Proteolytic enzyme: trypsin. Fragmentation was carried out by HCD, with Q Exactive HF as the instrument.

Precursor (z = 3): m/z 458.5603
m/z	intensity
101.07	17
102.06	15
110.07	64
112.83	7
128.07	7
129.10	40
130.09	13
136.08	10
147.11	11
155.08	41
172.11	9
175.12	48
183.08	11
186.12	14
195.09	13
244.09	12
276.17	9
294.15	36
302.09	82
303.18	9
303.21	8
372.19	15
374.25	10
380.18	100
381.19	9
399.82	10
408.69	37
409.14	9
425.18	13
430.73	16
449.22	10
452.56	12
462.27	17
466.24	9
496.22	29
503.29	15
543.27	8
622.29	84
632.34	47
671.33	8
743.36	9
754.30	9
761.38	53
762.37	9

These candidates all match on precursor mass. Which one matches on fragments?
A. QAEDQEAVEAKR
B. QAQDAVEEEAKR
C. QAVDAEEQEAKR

The answer is B, QAQDAVEEEAKR. Matching the b and y ions to the spectrum gives 4 for A, 9 for B and 4 for C.

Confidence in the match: 99%
Peak identities: a1 = 101.07, E immonium = 102.06, a2 = 172.11, y1 = 175.12, b2-NH3 = 183.08, y2 = 303.21, y6-H2O²⁺ = 372.19, y3 = 374.25, y6²⁺ = 381.19, b4-H2O = 425.18, y7²⁺ = 430.73, parent-H2O³⁺ = 452.56, y8²⁺ = 466.24, b5-H2O = 496.22, y4 = 503.29, y5 = 632.34, y6-H2O = 743.36, y6 = 761.38